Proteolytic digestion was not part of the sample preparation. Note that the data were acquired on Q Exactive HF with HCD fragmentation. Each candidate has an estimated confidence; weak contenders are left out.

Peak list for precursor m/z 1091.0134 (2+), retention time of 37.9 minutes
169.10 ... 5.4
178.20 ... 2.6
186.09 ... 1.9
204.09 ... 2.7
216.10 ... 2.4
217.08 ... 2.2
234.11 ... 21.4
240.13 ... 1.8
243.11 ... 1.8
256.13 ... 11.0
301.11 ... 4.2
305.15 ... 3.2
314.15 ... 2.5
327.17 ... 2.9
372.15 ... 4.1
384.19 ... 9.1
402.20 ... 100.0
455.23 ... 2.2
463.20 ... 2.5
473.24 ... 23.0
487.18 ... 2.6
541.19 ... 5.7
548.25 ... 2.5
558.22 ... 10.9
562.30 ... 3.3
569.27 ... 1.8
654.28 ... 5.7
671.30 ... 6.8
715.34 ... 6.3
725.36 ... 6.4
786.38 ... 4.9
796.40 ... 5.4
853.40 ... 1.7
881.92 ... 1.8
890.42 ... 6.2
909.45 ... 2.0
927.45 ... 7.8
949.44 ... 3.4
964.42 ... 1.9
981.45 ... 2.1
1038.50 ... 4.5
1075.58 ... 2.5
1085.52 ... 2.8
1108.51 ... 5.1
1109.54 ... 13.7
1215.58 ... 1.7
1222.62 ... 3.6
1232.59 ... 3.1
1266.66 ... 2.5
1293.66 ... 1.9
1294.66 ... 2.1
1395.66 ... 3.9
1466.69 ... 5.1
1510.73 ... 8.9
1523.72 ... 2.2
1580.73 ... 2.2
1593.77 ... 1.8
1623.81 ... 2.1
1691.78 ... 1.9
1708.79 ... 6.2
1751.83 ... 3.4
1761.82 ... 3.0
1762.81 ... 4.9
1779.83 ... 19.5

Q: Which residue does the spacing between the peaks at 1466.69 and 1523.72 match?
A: Delta = 57.03; match: glycine (G) (residue mass 57.02).

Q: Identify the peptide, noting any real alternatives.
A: DANADAIKQGTFYAGGQAPASQ
Assignment confidence: 99%

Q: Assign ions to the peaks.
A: y4 (402.20), y5 (473.24), y2 (234.11), b18 (1779.83), PAS internal (256.13), b6 (558.22), y4-H2O (384.19), y15 (1510.73), b9 (927.45), b7 (671.30), y8 (715.34), b17 (1708.79), b18++ (890.42), b7-NH3 (654.28), b6-NH3 (541.19), AP internal (169.10), b14 (1466.69), y9 (786.38), b18-NH3 (1762.81), b3 (301.11), b4 (372.15), b13 (1395.66), y10 (949.44), a18 (1751.83), y3 (305.15), b12 (1232.59), b18-H2O (1761.82), APAS internal (327.17), b11 (1085.52), b5 (487.18), AGGQ internal (314.15), y2-H2O (216.10), y5-H2O (455.23), b16 (1580.73), y2-NH3 (217.08), b15 (1523.72), y16 (1623.81), b9-H2O (909.45), AN internal (186.09), b17-NH3 (1691.78), APA internal (240.13), GGQ internal (243.11), b12-NH3 (1215.58)

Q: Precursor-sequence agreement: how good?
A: The theoretical value, m/z 1091.0140, yields a relative error of -0.5 ppm.

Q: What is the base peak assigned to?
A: m/z 402.20 is due to y4, that is, the last 4 residues (PASQ), charge 1+.

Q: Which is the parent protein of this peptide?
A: Ribulose bisphosphate carboxylase/oxygenase activase, chloroplastic (LOC112286590, A9TBP0), residues 424 to 445.